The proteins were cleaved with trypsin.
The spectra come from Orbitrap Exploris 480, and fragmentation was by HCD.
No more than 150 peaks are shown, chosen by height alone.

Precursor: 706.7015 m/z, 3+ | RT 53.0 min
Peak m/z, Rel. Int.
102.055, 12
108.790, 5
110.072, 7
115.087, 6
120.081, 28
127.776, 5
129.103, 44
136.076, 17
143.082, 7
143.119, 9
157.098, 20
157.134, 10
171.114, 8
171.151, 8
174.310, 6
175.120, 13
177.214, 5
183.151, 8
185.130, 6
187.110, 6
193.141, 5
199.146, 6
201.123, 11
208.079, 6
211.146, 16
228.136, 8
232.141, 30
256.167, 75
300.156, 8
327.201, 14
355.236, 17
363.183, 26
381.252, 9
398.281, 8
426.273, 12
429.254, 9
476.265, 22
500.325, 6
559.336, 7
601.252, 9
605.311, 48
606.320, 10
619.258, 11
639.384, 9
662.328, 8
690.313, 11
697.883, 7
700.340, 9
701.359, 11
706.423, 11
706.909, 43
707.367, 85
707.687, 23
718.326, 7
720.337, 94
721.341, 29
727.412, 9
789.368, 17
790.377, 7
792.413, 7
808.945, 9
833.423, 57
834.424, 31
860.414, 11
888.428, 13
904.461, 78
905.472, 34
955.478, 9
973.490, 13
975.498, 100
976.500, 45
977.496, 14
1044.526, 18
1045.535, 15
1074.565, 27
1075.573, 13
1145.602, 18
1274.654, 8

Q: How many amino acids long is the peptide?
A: A total of 21 residues.

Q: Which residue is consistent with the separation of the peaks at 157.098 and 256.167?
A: They sit 99.069 apart, and that matches valine (V) (residue mass 99.068).

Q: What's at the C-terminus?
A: That is arginine (R).

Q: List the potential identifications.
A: GVVVASTTEEAVAALDEIMGR
Probability: 99%

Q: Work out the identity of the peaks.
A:
175.120: y1
232.141: y2
363.183: y3
476.265: y4
605.311: y5
720.337: y6
833.423: y7
904.461: y8
975.498: y9
1074.565: y10
1145.602: y11
1274.654: y12
157.098: b2
256.167: b3
355.236: b4
426.273: b5
973.490: b10
1044.526: b11
955.478: b10-H2O
129.103: a2
398.281: a5
115.087: int AA-CO
143.082: int AA
143.119: int VA-CO
157.134: int AL-CO
171.114: int VA
171.151: int VV-CO
185.130: int AL
199.146: int VV
300.156: int EAV
102.055: E immonium
721.341: y6 M+1
834.424: y7 M+1
905.472: y8 M+1
976.500: y9 M+1
977.496: y9 M+2
1045.535: b11 M+1
1075.573: y10 M+1

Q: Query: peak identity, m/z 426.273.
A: The identity of the m/z 426.273 peak is b5: the first 5 residues (GVVVA), charge 1+.

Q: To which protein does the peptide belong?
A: Phosphoribosylamine--glycine ligase (purD, Q72ET0, Nitratidesulfovibrio vulgaris), residues 152 to 172.

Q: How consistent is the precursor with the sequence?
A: The computed m/z is 706.6964; the error is therefore +7.2 ppm.